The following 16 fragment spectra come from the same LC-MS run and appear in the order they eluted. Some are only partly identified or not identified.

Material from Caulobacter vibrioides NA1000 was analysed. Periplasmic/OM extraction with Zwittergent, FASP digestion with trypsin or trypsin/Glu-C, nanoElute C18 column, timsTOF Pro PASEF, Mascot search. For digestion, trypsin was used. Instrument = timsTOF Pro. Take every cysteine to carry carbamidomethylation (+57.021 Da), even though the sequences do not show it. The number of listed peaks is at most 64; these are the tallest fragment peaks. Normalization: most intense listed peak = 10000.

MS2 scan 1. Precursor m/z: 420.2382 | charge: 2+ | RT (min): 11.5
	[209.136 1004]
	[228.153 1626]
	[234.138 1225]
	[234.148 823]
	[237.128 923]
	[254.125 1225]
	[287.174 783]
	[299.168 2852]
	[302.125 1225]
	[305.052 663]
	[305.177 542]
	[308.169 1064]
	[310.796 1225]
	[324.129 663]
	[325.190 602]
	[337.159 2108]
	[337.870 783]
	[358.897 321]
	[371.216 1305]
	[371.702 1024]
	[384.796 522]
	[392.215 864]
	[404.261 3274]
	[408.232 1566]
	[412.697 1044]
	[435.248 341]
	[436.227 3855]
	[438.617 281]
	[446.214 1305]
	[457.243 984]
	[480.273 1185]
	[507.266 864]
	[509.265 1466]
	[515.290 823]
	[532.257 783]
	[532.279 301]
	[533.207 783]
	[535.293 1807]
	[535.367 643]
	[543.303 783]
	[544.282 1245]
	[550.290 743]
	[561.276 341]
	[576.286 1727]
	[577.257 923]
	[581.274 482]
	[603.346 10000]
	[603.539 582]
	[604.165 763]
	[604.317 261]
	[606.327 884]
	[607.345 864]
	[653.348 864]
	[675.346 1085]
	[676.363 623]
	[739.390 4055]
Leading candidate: VHAQVASK (confidence 0.95)
Modifications: none
Theoretical neutral mass: 838.4661 Da
Share of listed intensity explained: 42%
Organism: Caulobacter vibrioides
Fragment ions: 209.136 -> a2+; 234.148 -> y2+; 237.128 -> b2+; 287.174 -> y3-H2O+; 299.168 -> int AQV; 305.177 -> y3+; 308.169 -> b3+; 337.159 -> int HAQ; 408.232 -> a4+; 436.227 -> b4+; 515.290 -> y5-NH3+; 535.293 -> b5+; 603.346 -> y6+; 606.327 -> b6+; 675.346 -> b7-H2O+

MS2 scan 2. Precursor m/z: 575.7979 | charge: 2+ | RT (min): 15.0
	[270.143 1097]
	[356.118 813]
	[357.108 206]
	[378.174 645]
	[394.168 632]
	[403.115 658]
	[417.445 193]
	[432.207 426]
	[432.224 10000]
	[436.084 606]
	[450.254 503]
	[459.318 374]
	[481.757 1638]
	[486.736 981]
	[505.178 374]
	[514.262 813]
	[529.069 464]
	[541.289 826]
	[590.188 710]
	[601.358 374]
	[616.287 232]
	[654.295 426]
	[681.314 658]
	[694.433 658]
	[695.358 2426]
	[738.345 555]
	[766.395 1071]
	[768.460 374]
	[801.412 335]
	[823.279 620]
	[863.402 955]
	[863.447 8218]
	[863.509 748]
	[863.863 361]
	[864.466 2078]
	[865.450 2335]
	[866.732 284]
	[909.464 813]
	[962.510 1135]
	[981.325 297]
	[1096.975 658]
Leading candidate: TSVPASSATTTK (confidence 0.90)
Modifications: none
Theoretical neutral mass: 1149.5877 Da
Share of listed intensity explained: 55%
Organism: Caulobacter vibrioides
Fragment ions: 270.143 -> b3-H2O+; 432.224 -> y9++; 450.254 -> y4+; 481.757 -> y10++; 695.358 -> y7+; 766.395 -> y8+; 863.447 -> y9+; 962.510 -> y10+

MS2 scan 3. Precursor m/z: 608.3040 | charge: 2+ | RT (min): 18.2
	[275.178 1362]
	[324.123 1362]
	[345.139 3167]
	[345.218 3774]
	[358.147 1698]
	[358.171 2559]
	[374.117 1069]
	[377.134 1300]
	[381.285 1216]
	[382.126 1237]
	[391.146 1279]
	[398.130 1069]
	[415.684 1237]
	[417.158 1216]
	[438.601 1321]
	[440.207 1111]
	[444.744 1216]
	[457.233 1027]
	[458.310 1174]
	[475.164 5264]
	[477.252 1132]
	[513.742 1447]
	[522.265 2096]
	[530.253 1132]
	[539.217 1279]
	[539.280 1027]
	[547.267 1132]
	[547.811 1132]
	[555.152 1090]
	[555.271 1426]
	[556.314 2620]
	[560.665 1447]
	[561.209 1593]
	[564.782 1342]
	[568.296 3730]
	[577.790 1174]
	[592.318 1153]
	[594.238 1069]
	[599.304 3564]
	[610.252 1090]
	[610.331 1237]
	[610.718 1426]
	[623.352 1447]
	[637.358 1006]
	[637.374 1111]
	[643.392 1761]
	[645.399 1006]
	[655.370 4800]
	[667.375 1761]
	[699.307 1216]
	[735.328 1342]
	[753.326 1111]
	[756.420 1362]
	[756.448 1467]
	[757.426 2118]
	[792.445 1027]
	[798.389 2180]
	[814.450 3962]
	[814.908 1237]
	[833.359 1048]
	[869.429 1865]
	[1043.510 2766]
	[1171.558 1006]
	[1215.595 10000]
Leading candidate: ATGGDGNANIAVR (confidence 0.99)
Modifications: none
Theoretical neutral mass: 1214.6004 Da
Share of listed intensity explained: 28%
Organism: Caulobacter vibrioides
Fragment ions: 345.218 -> y3+; 458.310 -> y4+; 513.742 -> y11-NH3++; 522.265 -> y11++; 599.304 -> p-H2O++; 643.392 -> y6+; 757.426 -> y7+; 814.450 -> y8+; 1043.510 -> y11+; 1215.595 -> p+

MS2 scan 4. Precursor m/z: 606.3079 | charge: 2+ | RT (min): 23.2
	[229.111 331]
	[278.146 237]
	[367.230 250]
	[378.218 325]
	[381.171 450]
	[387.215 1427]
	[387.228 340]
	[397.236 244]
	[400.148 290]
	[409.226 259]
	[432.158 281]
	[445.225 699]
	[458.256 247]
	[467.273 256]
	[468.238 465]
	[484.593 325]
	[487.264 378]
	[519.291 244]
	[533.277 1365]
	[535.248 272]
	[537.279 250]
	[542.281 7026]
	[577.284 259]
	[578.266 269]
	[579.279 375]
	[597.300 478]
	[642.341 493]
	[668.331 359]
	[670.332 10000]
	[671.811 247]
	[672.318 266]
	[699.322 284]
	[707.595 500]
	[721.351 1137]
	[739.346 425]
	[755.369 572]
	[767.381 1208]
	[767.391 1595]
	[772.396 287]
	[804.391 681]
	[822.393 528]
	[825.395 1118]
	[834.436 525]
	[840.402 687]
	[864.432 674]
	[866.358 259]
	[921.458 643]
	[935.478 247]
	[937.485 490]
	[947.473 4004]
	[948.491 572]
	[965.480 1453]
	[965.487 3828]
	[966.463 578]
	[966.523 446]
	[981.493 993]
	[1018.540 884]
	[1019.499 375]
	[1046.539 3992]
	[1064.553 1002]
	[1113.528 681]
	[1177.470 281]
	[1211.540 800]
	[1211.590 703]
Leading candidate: VMRPGEPPTVE (confidence 0.99)
Modifications: none
Theoretical neutral mass: 1210.6016 Da
Share of listed intensity explained: 62%
Organism: Caulobacter vibrioides
Fragment ions: 387.215 -> b3+; 445.225 -> y4+; 542.281 -> y5+; 579.279 -> int PGEPPT; 597.300 -> p-H2O++; 642.341 -> a6+; 670.332 -> b6+; 767.391 -> b7+; 825.395 -> y8+; 864.432 -> b8+; 937.485 -> a9+; 947.473 -> b9-H2O+; 965.487 -> b9+; 981.493 -> y9+; 1046.539 -> b10-H2O+; 1064.553 -> b10+

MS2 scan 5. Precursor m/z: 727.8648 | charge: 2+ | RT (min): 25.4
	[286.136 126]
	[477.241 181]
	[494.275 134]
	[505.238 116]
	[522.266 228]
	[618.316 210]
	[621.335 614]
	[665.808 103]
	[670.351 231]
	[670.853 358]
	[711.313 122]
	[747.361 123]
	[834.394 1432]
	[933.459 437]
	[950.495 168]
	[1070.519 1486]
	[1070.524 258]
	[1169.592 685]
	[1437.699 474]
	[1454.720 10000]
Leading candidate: DGLVHVSQ[+0.9840]ISNER (confidence 0.99)
Modifications: deamidation on Q8
Theoretical neutral mass: 1453.7161 Da
Share of listed intensity explained: 86%
Organism: Caulobacter vibrioides
Fragment ions: 286.136 -> b3+; 494.275 -> a5+; 505.238 -> y4+; 522.266 -> b5+; 618.316 -> y5+; 621.335 -> b6+; 670.351 -> y12++; 670.853 -> y12++ isotope; 747.361 -> y6+; 834.394 -> y7+; 933.459 -> y8+; 950.495 -> b9+; 1070.524 -> y9+; 1169.592 -> y10+; 1454.720 -> p+

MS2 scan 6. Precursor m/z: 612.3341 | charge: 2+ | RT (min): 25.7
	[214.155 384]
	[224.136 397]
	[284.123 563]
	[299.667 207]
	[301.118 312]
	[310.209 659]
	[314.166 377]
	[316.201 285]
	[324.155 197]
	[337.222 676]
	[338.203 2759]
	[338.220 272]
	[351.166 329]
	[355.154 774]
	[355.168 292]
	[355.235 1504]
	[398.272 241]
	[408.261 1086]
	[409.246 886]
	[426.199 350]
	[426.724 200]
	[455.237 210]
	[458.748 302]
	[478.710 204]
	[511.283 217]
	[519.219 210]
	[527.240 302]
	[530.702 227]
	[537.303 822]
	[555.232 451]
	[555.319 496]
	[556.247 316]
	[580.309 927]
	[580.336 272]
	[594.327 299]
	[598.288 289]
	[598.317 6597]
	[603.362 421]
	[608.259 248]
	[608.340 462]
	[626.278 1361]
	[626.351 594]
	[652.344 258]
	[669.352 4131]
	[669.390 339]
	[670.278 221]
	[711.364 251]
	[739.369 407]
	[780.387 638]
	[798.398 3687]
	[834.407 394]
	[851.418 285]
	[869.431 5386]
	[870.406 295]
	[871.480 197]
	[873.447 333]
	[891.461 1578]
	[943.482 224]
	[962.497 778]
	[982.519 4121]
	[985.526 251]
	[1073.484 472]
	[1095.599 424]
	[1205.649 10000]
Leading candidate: QLLAEAPADAPK (confidence 0.99)
Modifications: none
Theoretical neutral mass: 1222.6558 Da
Share of listed intensity explained: 63%
Organism: Caulobacter vibrioides
Fragment ions: 214.155 -> a2+; 224.136 -> b2-H2O+; 284.123 -> int PAD; 299.667 -> y6++; 337.222 -> b3-H2O+; 338.203 -> b3-NH3+; 355.235 -> b3+; 408.261 -> b4-H2O+; 409.246 -> b4-NH3+; 537.303 -> b5-H2O+; 555.319 -> b5+; 580.309 -> y6-H2O+; 598.317 -> y6+; 608.340 -> b6-H2O+; 626.351 -> b6+; 669.352 -> y7+; 780.387 -> y8-H2O+; 798.398 -> y8+; 851.418 -> y9-H2O+; 869.431 -> y9+; 891.461 -> b9-H2O+; 962.497 -> b10-H2O+; 982.519 -> y10+; 1095.599 -> y11+

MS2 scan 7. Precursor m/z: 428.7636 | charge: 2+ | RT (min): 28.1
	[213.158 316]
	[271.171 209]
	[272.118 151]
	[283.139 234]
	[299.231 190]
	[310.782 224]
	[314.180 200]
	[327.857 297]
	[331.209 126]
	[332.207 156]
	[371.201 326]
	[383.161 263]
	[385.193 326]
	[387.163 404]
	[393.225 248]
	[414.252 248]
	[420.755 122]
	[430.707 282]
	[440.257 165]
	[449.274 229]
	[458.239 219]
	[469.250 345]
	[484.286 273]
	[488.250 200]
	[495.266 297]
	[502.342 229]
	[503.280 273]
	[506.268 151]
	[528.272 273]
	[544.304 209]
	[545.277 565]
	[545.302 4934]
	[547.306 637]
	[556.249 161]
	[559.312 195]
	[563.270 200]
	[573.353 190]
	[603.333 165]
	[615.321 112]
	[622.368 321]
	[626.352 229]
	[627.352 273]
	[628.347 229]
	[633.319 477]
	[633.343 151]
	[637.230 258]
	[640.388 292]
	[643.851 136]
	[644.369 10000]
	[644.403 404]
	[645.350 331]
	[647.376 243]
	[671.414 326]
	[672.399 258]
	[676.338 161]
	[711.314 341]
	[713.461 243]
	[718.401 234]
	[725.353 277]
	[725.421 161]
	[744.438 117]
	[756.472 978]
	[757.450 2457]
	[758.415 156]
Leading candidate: VLVN[+0.9840]VGVR (confidence 0.90)
Modifications: deamidation on N4
Theoretical neutral mass: 855.5178 Da
Share of listed intensity explained: 56%
Organism: Caulobacter vibrioides
Fragment ions: 213.158 -> b2+; 314.180 -> y3-NH3+; 331.209 -> y3+; 528.272 -> y5-NH3+; 545.302 -> y5+; 627.352 -> y6-NH3+; 644.369 -> y6+; 757.450 -> y7+

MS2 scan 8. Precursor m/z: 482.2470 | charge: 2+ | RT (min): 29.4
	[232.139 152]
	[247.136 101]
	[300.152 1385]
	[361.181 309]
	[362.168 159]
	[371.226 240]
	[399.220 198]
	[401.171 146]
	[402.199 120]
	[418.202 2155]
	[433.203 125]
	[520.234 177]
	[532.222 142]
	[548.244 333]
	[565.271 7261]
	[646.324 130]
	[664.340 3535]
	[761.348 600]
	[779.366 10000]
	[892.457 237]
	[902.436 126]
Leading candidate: AIDVFGEGR (confidence 0.99)
Modifications: none
Theoretical neutral mass: 962.4821 Da
Share of listed intensity explained: 98%
Organism: Caulobacter vibrioides
Fragment ions: 232.139 -> y2+; 300.152 -> b3+; 361.181 -> y3+; 362.168 -> int DVF; 371.226 -> a4+; 399.220 -> b4+; 401.171 -> y4-NH3+; 418.202 -> y4+; 433.203 -> int VFGE; 548.244 -> y5-NH3+; 565.271 -> y5+; 646.324 -> y6-H2O+; 664.340 -> y6+; 761.348 -> y7-H2O+; 779.366 -> y7+; 892.457 -> y8+

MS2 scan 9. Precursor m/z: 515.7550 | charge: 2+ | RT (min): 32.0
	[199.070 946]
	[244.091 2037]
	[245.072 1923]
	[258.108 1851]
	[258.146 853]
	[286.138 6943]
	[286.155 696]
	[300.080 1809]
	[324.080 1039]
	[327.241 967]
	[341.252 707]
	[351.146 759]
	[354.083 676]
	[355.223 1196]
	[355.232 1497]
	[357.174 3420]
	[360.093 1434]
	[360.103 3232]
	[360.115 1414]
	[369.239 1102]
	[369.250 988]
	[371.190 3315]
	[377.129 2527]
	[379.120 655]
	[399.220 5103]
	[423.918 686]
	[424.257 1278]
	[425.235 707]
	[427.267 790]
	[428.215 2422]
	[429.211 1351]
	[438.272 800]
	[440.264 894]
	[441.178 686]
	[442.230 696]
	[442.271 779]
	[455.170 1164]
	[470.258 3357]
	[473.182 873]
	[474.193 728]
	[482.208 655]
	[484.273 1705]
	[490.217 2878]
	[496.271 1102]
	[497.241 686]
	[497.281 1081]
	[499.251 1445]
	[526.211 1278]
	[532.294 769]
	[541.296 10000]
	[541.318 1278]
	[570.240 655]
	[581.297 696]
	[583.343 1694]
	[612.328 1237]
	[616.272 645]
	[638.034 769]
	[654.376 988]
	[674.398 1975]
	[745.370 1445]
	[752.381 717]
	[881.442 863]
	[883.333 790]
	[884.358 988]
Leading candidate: ADIGIALDGDA (confidence 0.65)
Fragment ions: 244.091 -> y3-H2O+; 286.138 -> int DIG; 355.232 -> int IGIA; 357.174 -> b4+; 377.129 -> y4+; 399.220 -> int DIGI; 470.258 -> b5+; 490.217 -> y5+; 541.296 -> b6+; 654.376 -> b7+

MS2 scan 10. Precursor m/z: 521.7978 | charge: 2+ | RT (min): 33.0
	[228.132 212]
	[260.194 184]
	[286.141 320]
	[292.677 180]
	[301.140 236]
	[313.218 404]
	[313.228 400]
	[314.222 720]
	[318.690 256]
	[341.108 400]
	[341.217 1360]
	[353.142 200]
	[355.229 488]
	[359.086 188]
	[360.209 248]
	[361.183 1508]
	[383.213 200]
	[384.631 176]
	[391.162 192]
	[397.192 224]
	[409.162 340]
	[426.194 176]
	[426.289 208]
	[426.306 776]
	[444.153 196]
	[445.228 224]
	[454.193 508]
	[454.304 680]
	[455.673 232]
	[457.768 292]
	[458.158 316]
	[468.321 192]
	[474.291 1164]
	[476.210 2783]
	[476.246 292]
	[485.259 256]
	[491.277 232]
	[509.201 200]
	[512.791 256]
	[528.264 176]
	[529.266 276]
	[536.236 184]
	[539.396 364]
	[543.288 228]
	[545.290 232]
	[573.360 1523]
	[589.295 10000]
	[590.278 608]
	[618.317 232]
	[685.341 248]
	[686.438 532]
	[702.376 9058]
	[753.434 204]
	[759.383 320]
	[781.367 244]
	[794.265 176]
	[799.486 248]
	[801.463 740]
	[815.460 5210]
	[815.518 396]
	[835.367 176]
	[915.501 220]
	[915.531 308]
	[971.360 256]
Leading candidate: AGVLIIDADR (confidence 0.99)
Modifications: none
Theoretical neutral mass: 1041.5819 Da
Share of listed intensity explained: 66%
Organism: Caulobacter vibrioides
Fragment ions: 228.132 -> b3+; 286.141 -> y5-H2O++; 341.217 -> b4+; 361.183 -> y3+; 426.306 -> a5+; 454.304 -> b5+; 457.768 -> y8++; 476.210 -> y4+; 512.791 -> p-H2O++; 589.295 -> y5+; 685.341 -> y6-NH3+; 702.376 -> y6+; 815.460 -> y7+

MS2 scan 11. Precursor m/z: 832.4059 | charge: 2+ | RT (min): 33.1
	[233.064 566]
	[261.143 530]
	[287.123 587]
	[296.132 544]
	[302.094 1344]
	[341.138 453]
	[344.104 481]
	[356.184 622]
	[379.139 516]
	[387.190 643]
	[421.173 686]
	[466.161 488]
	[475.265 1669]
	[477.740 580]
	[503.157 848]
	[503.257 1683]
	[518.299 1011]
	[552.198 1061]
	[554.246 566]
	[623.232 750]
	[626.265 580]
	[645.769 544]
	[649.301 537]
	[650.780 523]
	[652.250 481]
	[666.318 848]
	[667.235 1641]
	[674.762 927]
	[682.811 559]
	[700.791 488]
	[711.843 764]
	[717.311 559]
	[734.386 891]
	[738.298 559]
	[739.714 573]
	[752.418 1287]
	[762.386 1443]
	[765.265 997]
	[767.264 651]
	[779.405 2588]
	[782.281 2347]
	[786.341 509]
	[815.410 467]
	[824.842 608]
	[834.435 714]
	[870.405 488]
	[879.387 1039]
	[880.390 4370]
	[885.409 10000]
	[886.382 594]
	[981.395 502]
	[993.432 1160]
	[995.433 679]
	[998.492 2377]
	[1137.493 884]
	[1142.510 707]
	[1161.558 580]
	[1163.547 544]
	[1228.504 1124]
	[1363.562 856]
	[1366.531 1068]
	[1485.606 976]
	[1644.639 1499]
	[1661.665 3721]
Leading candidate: IQNFYIPAGGDTPDR (confidence 0.85)
Modifications: none
Theoretical neutral mass: 1662.8002 Da
Share of listed intensity explained: 33%
Organism: Caulobacter vibrioides
Fragment ions: 475.265 -> a4+; 503.257 -> b4+; 649.301 -> b5-NH3+; 666.318 -> b5+; 711.843 -> y13++; 717.311 -> y7+; 762.386 -> b6-NH3+; 779.405 -> b6+; 885.409 -> y9+; 998.492 -> y10+; 1161.558 -> y11+

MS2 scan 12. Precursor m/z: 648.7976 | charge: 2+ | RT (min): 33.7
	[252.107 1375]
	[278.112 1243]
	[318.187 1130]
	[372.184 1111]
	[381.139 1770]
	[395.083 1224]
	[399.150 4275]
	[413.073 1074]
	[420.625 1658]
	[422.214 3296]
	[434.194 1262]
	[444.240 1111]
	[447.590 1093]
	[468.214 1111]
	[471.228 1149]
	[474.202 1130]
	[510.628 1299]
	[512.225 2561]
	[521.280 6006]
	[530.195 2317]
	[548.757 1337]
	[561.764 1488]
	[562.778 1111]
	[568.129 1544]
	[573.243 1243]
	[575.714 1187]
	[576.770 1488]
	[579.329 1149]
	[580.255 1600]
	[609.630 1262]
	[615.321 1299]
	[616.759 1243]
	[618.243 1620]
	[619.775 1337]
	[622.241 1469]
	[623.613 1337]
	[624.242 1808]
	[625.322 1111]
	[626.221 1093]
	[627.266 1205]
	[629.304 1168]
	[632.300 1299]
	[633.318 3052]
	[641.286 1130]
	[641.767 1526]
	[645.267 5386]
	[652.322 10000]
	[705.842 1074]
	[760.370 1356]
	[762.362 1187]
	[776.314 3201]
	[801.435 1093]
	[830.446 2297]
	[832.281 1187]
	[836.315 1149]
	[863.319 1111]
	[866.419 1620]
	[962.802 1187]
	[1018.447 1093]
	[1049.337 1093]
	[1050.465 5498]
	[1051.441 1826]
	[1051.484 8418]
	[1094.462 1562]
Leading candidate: NHGLVMPDADLD (confidence 0.99)
Modifications: none
Theoretical neutral mass: 1295.5816 Da
Share of listed intensity explained: 33%
Organism: Caulobacter vibrioides
Fragment ions: 252.107 -> b2+; 399.150 -> int PDAD; 422.214 -> b4+; 468.214 -> b9++; 521.280 -> b5+; 627.266 -> y6-H2O+; 645.267 -> y6+; 652.322 -> b6+; 776.314 -> y7+; 1050.465 -> b10+

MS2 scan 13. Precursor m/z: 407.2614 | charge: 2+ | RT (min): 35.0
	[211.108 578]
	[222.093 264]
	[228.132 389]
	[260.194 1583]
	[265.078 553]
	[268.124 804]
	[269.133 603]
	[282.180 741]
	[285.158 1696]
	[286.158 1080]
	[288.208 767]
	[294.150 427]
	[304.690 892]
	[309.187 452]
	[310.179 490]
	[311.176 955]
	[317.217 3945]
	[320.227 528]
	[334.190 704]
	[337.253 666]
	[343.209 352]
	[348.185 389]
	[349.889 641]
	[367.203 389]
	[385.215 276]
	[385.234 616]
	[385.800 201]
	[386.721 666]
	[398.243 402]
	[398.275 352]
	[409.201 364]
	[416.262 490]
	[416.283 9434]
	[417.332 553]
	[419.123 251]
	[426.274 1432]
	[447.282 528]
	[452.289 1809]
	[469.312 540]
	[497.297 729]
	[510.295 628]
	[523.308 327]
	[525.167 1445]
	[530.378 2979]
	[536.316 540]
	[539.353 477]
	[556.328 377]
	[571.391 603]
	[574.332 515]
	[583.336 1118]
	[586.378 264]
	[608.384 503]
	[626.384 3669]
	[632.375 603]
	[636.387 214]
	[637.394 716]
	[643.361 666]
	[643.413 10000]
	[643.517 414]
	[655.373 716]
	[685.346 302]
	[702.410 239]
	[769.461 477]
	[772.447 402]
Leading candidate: GLNLVGLK (confidence 0.98)
Modifications: none
Theoretical neutral mass: 812.5120 Da
Share of listed intensity explained: 48%
Organism: Caulobacter vibrioides
Fragment ions: 228.132 -> int LN; 260.194 -> y2+; 285.158 -> b3+; 317.217 -> y3+; 398.243 -> b4+; 398.275 -> y4-H2O+; 416.283 -> y4+; 536.316 -> b6-H2O+; 626.384 -> y6-NH3+; 643.413 -> y6+

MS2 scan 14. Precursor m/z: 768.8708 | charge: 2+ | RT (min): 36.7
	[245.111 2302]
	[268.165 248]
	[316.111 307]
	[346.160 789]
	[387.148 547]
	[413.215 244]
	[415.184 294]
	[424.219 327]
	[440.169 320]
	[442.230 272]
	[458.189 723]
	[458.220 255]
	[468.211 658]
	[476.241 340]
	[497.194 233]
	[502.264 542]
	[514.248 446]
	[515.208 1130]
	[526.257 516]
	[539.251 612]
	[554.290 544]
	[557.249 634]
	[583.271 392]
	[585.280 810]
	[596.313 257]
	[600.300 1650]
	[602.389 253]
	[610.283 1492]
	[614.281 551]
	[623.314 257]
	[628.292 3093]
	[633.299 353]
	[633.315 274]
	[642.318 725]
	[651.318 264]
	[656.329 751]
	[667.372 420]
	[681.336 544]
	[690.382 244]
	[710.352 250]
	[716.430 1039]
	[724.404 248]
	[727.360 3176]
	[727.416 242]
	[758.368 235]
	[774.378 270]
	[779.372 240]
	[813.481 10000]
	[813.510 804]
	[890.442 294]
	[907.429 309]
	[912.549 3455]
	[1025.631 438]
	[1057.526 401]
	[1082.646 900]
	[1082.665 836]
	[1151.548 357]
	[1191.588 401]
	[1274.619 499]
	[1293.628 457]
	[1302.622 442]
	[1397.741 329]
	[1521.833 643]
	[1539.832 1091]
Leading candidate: AYATLMQQNGLTPE (confidence 0.90)
Modifications: none
Theoretical neutral mass: 1535.7290 Da
Share of listed intensity explained: 12%
Organism: Caulobacter vibrioides
Fragment ions: 245.111 -> y2+; 346.160 -> y3+; 502.264 -> b5-H2O+; 633.299 -> b6-H2O+; 651.318 -> b6+; 758.368 -> y7+; 779.372 -> b7+; 907.429 -> b8+; 1191.588 -> b11+; 1274.619 -> b12-H2O+; 1302.622 -> y12+

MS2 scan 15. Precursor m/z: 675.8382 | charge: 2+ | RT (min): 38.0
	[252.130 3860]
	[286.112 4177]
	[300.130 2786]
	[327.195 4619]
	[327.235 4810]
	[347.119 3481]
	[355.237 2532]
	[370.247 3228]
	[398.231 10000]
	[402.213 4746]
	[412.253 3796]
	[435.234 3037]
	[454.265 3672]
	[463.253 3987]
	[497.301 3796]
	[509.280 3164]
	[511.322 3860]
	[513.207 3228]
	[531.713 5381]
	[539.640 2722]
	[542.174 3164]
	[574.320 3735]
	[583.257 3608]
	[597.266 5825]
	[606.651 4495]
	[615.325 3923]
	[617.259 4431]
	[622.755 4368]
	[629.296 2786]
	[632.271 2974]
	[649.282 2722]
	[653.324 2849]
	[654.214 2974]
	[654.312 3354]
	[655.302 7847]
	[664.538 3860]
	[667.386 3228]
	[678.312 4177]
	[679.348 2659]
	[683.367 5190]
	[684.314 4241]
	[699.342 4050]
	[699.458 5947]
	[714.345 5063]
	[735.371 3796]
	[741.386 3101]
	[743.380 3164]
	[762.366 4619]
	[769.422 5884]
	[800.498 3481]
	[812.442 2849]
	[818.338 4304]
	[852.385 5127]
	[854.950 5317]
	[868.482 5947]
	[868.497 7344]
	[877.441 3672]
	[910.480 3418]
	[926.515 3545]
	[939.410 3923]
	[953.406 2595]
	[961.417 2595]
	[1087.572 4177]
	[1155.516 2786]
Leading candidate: AAVIGSPSLQYMN (confidence 0.80)
Fragment ions: 412.253 -> b5+; 683.367 -> b8+; 852.385 -> y7+; 939.410 -> y8+; 1087.572 -> b11+

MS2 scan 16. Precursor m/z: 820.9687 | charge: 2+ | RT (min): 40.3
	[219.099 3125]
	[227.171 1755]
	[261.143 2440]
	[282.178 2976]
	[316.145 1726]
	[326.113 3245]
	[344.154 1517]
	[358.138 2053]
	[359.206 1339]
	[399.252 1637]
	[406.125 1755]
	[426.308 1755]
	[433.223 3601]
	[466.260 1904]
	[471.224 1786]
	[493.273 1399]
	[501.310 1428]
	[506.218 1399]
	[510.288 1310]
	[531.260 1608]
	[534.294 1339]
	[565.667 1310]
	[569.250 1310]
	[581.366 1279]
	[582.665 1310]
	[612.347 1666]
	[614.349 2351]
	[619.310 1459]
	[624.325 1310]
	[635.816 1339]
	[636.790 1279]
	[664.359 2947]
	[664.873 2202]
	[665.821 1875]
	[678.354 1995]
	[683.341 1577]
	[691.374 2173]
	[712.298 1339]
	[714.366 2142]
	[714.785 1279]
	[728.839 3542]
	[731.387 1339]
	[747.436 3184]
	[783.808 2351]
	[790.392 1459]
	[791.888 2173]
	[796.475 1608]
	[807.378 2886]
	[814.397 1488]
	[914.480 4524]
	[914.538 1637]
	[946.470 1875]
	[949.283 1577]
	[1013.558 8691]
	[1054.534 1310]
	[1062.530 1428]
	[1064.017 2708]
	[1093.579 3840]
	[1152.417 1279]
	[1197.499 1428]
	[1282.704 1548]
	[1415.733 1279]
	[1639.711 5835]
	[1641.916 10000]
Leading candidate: LLSQSVVSLREPIAE (confidence 0.95)
Modifications: none
Theoretical neutral mass: 1639.9145 Da
Share of listed intensity explained: 19%
Organism: Caulobacter vibrioides
Fragment ions: 219.099 -> y2+; 227.171 -> b2+; 664.359 -> y12++; 714.366 -> y6+; 747.436 -> b14++; 914.480 -> y8+; 1013.558 -> y9+